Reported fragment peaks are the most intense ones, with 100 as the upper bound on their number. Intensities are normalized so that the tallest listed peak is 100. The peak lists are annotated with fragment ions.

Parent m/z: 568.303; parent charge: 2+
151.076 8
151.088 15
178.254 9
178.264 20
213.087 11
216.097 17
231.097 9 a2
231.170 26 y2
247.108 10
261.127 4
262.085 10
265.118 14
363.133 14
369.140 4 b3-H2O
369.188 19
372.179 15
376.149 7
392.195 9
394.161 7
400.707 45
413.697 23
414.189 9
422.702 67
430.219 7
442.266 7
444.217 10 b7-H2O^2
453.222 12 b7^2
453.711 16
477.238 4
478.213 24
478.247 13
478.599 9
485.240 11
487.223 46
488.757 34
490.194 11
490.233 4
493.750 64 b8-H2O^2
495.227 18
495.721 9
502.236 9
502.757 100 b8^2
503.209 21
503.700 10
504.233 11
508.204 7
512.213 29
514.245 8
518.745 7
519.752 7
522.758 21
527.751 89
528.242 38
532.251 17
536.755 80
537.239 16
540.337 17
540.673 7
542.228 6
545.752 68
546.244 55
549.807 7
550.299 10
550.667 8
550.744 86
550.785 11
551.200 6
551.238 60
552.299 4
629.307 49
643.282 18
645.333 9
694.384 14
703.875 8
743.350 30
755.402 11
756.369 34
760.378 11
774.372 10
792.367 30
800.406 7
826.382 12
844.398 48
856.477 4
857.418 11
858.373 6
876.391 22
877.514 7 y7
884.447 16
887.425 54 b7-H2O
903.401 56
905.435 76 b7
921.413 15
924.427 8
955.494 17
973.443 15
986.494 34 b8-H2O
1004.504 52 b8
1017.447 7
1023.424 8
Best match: EEQYNKIVI [85%]
Mods: none
Elemental formula: C51H82N12O17
Theoretical neutral mass: 1134.5921 Da
Intensity explained: 21%
Source protein: Exosome RNA helicase MTR4 (MTREX, P42285)
Protein positions: 609-617
Order not fixed by the main ion series: Q3-I7

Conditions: The sample under study is from Homo sapiens. Experimental condition: material: brain tumor tissue; clinical group: medulloblastoma; extract: HLA class I immunoprecipitation (W6/32). No digest: the peptides were measured without adding a protease. Fragmentation by CID; spectra measured on Orbitrap Fusion Lumos.